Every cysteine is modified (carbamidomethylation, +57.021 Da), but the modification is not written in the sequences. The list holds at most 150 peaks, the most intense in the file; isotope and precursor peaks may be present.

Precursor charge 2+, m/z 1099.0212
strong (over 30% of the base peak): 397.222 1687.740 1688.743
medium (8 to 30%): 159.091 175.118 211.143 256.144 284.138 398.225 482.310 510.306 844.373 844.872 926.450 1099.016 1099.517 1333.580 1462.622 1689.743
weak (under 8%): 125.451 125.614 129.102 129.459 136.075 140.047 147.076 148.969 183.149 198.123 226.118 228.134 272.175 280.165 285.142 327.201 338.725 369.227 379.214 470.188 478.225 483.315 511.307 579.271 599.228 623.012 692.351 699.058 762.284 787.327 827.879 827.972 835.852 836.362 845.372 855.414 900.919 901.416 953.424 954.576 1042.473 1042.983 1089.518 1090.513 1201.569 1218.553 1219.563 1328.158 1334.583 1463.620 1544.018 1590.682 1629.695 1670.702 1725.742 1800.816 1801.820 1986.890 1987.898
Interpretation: none found
Observed mass: 2196.028 Da

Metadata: The sample is from Actinia fragacea. Sample details: material: nematocysts; extract: SDT buffer protein extract, trypsin digest. The protease used was trypsin. Instrument used: Q Exactive HF.